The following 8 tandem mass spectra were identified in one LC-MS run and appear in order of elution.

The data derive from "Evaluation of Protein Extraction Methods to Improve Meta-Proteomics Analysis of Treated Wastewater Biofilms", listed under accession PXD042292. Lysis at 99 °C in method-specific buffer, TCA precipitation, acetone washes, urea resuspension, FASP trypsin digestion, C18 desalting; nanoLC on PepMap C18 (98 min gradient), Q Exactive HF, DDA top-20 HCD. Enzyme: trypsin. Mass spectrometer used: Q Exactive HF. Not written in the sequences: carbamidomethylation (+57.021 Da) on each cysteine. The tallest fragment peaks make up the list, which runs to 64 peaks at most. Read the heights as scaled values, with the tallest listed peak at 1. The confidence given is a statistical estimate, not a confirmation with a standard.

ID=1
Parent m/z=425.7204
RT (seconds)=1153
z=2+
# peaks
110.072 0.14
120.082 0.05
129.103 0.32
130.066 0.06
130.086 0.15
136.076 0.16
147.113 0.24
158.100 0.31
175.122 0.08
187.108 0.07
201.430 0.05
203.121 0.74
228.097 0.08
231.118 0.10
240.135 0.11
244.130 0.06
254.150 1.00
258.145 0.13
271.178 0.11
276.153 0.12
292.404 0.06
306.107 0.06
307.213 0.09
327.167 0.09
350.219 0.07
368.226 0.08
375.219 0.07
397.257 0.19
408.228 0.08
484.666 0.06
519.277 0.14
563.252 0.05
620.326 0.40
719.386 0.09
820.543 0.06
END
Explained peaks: 129.10: y1-H2O+, 130.09: y1-NH3+, 147.11: y1+, 203.12: a2+, 231.12: b2+, 244.13: internal-GSV, 258.15: y2-H2O+, 276.15: y2+, 375.22: y3+, 519.28: y5+, 620.33: y6+, 719.39: y7+
Best candidate: MVTGSVEK
Estimated probability: 99%
Next best: none
Error: -0.4 ppm
Matched intensity: 45%
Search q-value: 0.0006
Order not fixed by the main ion series: G4-S5

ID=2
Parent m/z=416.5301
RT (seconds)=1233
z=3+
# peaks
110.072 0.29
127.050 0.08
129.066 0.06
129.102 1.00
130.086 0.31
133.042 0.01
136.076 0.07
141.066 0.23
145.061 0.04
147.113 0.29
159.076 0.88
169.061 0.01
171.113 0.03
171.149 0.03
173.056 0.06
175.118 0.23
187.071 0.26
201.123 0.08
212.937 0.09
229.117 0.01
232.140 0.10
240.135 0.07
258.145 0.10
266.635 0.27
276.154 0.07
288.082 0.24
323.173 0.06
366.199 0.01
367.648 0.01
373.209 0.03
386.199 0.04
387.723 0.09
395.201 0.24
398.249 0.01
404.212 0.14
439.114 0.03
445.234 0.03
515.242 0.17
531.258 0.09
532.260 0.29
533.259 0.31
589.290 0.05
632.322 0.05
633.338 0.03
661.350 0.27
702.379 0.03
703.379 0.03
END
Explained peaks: 129.07: internal-AG, 129.10: y1-H2O+, 130.09: y1-NH3+, 145.06: internal-GD-CO, 147.11: y1+, 159.08: a2+, 169.06: b2-H2O+, 173.06: internal-GD, 187.07: b2+, 201.12: internal-DL-CO, 229.12: internal-DL, 258.15: y2-H2O+, 276.15: y2+, 288.08: internal-GDD, 386.20: y4-H2O+, 387.72: y7++, 404.21: y4+, 445.23: y8++, 515.24: y5-H2O+, 531.26: y10++, 533.26: y5+, 661.35: y6+
Best candidate: DAGDDLKEGAEK
Estimated probability: 99%
Next best: none
Error: +0.6 ppm
Matched intensity: 66%
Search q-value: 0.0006
Order not fixed by the main ion series: D1-A2, G3-D4, G9-A10

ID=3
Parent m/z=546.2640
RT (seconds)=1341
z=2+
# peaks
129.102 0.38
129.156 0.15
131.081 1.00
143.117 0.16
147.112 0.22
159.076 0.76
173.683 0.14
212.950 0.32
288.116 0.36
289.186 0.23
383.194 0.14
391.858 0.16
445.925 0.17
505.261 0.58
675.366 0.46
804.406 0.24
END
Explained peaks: 129.10: y1-H2O+, 131.08: a2+, 147.11: y1+, 159.08: b2+, 288.12: b3+, 289.19: y3+, 505.26: y5+, 675.37: y7+, 804.41: y8+
Best candidate: SAEEGISEAAK
Estimated probability: 99%
Next best: none
Error: -0.7 ppm
Matched intensity: 77%
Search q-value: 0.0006
Order not fixed by the main ion series: S1-A2, G5-I6, S7-E8

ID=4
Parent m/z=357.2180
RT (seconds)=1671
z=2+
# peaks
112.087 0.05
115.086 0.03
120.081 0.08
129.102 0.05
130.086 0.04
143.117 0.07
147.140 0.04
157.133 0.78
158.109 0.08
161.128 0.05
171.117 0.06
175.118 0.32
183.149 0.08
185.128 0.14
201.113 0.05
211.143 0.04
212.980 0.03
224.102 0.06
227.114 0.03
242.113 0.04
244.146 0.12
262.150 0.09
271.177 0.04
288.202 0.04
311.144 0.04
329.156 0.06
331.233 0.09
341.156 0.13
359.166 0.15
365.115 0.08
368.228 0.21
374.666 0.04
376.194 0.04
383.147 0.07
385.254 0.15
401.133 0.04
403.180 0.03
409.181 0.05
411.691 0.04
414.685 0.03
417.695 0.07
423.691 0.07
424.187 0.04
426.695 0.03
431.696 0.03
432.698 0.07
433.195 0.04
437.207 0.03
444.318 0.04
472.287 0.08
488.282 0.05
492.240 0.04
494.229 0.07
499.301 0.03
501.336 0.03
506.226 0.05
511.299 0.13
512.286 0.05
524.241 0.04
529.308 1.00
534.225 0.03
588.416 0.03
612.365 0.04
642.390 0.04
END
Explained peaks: 112.09: imm R-NH3, 157.13: a2+, 175.12: y1+, 183.15: internal-PI-CO, 185.13: b2+, 211.14: internal-PI, 224.10: internal-GSP-H2O, 242.11: internal-GSP, 271.18: y2-NH3+, 288.20: y2+, 368.23: y3-NH3+, 385.25: y3+, 472.29: y4+, 511.30: y5-H2O+, 512.29: y5-NH3+, 529.31: y5+, 642.39: y6+
Best candidate: ALGSPIR
Estimated probability: 99%
Next best: none
Error: -2.4 ppm
Matched intensity: 56%
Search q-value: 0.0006
Order not fixed by the main ion series: none

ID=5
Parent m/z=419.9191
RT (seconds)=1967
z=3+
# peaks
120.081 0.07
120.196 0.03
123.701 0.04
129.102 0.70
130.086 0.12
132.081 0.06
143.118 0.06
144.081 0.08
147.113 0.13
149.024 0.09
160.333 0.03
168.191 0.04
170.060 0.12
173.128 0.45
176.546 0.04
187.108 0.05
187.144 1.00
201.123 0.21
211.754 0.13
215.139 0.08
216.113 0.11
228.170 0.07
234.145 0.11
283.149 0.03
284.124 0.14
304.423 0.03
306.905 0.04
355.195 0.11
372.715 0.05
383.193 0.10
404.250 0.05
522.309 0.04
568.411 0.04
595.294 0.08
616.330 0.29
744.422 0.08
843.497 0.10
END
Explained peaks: 129.10: y1-H2O+, 130.09: y1-NH3+, 147.11: y1+, 173.13: internal-LS-CO, 187.11: internal-VS, 187.14: a2+, 201.12: internal-LS, 215.14: b2+, 228.17: internal-VK, 234.15: y2+, 284.12: internal-PDA, 372.72: y7++, 383.19: internal-PDAV, 404.25: y4+, 522.31: y10++, 616.33: y6+, 744.42: y7+, 843.50: y8+
Best candidate: TLSIVKPDAVSK
Estimated probability: 99%
Next best: none
Error: +1.2 ppm
Matched intensity: 76%
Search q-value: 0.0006
Order not fixed by the main ion series: T1-L2, S3-I4, P7-D8, A9-V10

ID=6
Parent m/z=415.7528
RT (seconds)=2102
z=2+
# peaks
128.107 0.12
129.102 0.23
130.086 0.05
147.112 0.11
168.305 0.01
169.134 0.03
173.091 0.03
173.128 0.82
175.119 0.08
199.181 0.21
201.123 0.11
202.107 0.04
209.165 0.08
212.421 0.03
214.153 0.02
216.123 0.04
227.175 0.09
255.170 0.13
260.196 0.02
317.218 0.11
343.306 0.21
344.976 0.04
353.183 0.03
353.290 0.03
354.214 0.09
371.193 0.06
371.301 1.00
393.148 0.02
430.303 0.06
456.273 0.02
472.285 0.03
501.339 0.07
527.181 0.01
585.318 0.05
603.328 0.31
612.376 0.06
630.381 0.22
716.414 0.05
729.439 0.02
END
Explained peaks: 129.10: y1-H2O+, 130.09: y1-NH3+, 147.11: y1+, 173.13: a2+, 201.12: b2+, 260.20: y2+, 317.22: y3+, 371.19: internal-EALG, 430.30: y4+, 501.34: y5+, 612.38: y6-H2O+, 630.38: y6+
Best candidate: TVEALGLK
Estimated probability: 99%
Next best: none
Error: +0.2 ppm
Matched intensity: 40%
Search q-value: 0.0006
Order not fixed by the main ion series: T1-V2

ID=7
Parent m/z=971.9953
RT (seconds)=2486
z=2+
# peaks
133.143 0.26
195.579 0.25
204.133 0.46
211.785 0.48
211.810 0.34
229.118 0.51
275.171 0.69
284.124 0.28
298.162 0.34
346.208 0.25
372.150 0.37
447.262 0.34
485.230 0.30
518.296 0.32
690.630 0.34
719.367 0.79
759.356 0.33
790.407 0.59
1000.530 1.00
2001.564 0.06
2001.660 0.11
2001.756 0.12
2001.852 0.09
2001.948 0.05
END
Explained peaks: 204.13: y2+, 229.12: b2+, 275.17: y3+, 346.21: y4+, 372.15: internal-DAQG, 447.26: y5+, 485.23: b5+, 518.30: y6+, 719.37: y8+, 790.41: y9+, 1000.53: y11+
Best candidate: IDAQGLGSSNPIASNATAAGK
Estimated probability: 99%
Next best: none
Error: +0.2 ppm
Matched intensity: 65%
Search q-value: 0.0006
Order not fixed by the main ion series: I1-D2, A3-G5, L6-N10, P11-I12, S14-N15, G20-K21

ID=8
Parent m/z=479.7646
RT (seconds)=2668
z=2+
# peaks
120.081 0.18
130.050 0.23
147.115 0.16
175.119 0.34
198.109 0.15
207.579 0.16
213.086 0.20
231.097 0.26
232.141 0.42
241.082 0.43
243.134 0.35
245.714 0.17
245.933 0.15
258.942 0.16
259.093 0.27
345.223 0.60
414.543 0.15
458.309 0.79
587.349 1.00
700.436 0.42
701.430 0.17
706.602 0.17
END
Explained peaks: 175.12: y1+, 231.10: a2+, 232.14: y2+, 241.08: b2-H2O+, 243.13: internal-EI, 259.09: b2+, 345.22: y3+, 458.31: y4+, 587.35: y5+, 700.44: y6+
Best candidate: EEIELLGR
Estimated probability: 99%
Next best: none
Error: +1.6 ppm
Matched intensity: 70%
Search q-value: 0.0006
Order not fixed by the main ion series: none